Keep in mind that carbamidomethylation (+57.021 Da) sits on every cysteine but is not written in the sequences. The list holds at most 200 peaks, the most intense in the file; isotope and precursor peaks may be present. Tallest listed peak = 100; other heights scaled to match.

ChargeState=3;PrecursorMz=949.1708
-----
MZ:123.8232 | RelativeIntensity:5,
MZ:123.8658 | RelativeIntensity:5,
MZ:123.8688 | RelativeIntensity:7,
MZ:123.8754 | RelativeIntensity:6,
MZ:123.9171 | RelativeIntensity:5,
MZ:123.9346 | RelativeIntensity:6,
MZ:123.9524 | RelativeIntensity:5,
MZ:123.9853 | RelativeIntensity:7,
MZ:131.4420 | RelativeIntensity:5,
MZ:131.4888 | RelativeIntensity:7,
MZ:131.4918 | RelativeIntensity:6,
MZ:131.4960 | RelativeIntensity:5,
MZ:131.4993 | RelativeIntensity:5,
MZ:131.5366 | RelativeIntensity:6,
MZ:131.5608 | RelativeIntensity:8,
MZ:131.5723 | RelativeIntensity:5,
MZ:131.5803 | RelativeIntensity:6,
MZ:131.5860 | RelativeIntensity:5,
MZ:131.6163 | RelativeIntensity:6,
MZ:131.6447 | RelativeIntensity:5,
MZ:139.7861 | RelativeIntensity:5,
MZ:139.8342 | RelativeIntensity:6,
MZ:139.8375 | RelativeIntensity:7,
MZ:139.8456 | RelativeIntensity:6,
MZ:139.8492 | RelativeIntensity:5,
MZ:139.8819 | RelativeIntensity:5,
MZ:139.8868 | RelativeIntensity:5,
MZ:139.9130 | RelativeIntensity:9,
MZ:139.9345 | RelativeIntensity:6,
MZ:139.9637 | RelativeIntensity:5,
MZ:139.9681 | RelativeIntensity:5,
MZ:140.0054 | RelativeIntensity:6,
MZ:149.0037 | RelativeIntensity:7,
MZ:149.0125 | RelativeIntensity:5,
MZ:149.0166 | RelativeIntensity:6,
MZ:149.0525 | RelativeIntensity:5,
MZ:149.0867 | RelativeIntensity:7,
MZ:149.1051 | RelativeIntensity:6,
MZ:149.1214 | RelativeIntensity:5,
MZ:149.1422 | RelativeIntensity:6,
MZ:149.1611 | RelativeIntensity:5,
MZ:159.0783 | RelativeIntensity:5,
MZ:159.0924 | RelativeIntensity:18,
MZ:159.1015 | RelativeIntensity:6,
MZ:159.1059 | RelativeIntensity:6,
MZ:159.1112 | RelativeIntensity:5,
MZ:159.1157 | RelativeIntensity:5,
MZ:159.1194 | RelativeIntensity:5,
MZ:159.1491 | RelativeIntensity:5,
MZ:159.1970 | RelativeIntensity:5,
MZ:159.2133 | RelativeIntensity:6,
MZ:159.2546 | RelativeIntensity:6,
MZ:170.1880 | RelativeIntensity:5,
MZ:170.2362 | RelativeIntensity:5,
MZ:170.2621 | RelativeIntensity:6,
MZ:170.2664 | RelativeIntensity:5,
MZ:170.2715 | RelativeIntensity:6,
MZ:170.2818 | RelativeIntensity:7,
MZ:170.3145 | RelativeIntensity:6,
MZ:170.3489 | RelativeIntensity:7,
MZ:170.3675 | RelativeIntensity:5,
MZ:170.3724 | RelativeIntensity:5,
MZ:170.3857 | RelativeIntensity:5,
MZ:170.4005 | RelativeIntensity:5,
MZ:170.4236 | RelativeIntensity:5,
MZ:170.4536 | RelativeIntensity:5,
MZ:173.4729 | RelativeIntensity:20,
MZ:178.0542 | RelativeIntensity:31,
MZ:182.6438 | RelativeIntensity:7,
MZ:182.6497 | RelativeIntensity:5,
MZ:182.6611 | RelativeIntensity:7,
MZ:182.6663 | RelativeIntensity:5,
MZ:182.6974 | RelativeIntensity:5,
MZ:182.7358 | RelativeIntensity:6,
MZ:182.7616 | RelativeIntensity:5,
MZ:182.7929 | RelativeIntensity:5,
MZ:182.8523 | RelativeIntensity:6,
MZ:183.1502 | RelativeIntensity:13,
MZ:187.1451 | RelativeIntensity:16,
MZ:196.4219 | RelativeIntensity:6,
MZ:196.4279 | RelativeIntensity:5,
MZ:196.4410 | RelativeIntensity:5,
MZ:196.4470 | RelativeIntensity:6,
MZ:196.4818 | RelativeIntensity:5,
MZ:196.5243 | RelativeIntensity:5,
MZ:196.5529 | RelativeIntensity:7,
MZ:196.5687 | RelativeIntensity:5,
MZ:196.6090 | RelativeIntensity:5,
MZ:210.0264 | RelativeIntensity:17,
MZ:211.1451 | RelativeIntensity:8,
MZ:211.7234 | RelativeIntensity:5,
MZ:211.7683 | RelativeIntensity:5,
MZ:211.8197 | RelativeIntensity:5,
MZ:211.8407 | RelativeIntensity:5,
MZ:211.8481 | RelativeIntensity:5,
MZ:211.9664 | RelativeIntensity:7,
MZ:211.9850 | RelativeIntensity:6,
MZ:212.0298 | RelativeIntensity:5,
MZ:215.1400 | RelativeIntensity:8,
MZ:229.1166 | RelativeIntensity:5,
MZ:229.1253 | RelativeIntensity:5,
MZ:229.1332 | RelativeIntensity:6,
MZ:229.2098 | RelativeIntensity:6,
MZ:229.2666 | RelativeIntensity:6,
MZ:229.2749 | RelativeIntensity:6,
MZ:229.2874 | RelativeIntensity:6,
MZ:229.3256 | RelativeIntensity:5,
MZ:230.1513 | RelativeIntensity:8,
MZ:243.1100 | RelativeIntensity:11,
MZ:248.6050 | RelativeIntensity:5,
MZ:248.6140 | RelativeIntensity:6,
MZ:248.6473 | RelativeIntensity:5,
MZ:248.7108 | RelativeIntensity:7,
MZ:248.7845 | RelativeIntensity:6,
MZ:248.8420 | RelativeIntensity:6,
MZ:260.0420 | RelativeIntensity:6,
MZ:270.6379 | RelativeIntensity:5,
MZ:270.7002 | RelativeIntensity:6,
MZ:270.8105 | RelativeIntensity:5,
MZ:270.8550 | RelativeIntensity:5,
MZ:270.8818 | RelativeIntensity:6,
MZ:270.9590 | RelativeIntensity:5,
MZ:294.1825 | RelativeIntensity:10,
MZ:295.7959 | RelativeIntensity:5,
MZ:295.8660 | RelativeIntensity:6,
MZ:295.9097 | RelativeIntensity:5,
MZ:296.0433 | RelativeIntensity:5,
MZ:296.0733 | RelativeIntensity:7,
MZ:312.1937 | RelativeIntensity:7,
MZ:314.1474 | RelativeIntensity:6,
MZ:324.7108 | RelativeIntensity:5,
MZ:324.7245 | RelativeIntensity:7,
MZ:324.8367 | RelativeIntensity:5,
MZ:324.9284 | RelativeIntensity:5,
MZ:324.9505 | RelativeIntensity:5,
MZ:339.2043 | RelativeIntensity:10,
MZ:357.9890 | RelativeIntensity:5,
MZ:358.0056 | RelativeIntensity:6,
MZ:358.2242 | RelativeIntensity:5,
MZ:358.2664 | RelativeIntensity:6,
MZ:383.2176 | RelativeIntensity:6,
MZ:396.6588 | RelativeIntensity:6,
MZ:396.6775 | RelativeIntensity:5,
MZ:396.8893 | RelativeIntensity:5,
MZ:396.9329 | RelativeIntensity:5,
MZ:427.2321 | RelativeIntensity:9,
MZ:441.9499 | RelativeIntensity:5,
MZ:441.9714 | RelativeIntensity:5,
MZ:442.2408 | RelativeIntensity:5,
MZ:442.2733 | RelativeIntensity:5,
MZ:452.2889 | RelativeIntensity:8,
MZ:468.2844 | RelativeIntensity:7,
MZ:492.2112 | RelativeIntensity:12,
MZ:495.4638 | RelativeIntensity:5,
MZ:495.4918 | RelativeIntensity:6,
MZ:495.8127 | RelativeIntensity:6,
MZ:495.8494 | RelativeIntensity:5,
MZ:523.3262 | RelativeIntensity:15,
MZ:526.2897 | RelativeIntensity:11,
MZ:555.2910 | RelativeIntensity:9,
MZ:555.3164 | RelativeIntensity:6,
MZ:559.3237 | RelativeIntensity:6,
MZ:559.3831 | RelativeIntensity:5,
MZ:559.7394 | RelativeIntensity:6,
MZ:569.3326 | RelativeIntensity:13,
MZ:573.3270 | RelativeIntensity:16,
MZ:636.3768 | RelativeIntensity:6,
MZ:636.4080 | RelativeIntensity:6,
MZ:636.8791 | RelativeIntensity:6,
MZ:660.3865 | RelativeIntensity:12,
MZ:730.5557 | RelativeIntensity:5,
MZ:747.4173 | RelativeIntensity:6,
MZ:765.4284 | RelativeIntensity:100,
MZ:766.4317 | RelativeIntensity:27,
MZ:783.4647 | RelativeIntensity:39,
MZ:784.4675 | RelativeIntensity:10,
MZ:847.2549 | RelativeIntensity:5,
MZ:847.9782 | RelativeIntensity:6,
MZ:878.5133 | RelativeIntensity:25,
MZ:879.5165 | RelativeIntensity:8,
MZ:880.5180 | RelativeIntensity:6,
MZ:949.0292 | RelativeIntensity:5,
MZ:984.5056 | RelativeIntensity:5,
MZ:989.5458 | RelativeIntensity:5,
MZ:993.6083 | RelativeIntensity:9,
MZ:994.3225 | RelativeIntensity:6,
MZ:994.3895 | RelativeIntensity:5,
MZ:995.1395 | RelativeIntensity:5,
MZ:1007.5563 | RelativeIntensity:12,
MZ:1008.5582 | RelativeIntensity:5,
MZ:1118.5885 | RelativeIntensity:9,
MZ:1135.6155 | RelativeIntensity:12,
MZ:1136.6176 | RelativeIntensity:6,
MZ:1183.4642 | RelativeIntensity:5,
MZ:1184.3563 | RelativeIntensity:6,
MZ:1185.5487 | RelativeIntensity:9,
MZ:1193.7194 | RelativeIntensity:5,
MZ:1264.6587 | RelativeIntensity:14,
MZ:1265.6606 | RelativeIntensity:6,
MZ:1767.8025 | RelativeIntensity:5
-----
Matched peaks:
243.1100	y2
314.1474	y3
427.2321	y4
555.2910	y5
765.4284	y7
383.2176	y7++
878.5133	y8
1007.5563	y9
1135.6155	y10
1264.6587	y11
215.1400	b2
573.3270	b5
783.4647	b7
993.6083	b9
1193.7194	b11
984.5056	b17++
747.4173	y7-H2O
989.5458	y9-H2O
1118.5885	y10-NH3
555.3164	b5-H2O
187.1451	a2
294.1825	int. PIT-H2O
312.1937	int. PIT
339.2043	int. PIQ
452.2889	int. IPIQ
468.2844	int. KEPI
523.3262	int. PIQLA
526.2897	int. PITVD
660.3865	int. PIQLAH
159.0924	imm W
766.4317	y7 13C
784.4675	b7 13C
879.5165	y8 13C
880.5180	y8 13C2
1008.5582	y9 13C
1136.6176	y10 13C
1265.6606	y11 13C
Sequence: TITKEPIPITVDSWEQEIPIQLAHS 99%
Modified residues: none
Matched intensity: 33%
Backbone bonds with an ion: 14 of 24
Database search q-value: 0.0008
From protein: BatD (KsCSTR_19080, Q1Q2F8)
Residues: 404-428
Cleavage: one end was not made by the enzyme
Residues the ladder does not order: T1-I2, T3-E5, P6-I7, P8-I9, T10-V11, D12-W14, P19-I20, H24-S25

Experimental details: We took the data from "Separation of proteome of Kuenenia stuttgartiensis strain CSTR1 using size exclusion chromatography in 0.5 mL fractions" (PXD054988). This sample is of Candidatus Kuenenia stuttgartensis origin. Conditions of this sample: run type: fraction series; strain: CSTR1; material: cell extract; extract: size exclusion fraction F17 (0.5 mL); fraction: F17. Cleavage enzyme: trypsin. The instrument in this experiment was Orbitrap Fusion; ions were fragmented by HCD.